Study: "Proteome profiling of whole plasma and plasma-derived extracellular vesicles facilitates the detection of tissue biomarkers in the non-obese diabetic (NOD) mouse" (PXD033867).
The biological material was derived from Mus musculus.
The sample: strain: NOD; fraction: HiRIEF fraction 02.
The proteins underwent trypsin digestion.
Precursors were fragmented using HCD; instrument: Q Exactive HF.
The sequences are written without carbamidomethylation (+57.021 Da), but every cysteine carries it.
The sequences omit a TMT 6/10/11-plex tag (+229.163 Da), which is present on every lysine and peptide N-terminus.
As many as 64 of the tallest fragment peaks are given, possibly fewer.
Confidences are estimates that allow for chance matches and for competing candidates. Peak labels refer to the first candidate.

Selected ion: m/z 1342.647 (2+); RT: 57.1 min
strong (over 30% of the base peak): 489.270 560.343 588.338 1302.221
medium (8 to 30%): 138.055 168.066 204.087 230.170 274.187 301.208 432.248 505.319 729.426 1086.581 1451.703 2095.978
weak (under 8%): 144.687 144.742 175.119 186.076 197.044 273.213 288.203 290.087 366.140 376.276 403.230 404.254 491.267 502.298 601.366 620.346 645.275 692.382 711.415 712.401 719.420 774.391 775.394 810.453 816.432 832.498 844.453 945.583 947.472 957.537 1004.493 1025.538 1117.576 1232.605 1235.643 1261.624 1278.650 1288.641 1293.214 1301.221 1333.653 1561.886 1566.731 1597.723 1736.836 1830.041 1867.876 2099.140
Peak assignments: 175.119 -> y1 | 274.187 -> y2 | 403.230 -> y3 | 502.298 -> y4 | 601.366 -> y5 | 729.426 -> y6 | 844.453 -> y7 | 957.537 -> y8 | 1086.581 -> y9 | 1288.641 -> y11 | 1451.703 -> y12 | 1566.731 -> y13 | 1736.836 -> y15 | 1867.876 -> y16 | 2095.978 -> y18 | 301.208 -> b1 | 432.248 -> b2 | 489.270 -> b3 | 588.338 -> b4 | 816.432 -> b6 | 947.472 -> b7 | 1004.493 -> b8 | 1117.576 -> b9 | 1232.605 -> b10 | 1597.723 -> b13 | 711.415 -> y6-H2O | 712.401 -> y6-NH3 | 273.213 -> a1 | 404.254 -> a2 | 560.343 -> a4 | 645.275 -> PMMGLD internal | 230.170 -> tag ion
Suggested sequence: AMGVPMMGLDYSDEIN(deam)QVVEVR isolated at M+1
Match confidence: 0.90
Elemental formula: C112[13C]4H188N27[15N]O38S3 | Species: Mus musculus | Observed mass: 2683.279 Da (M+1 peak)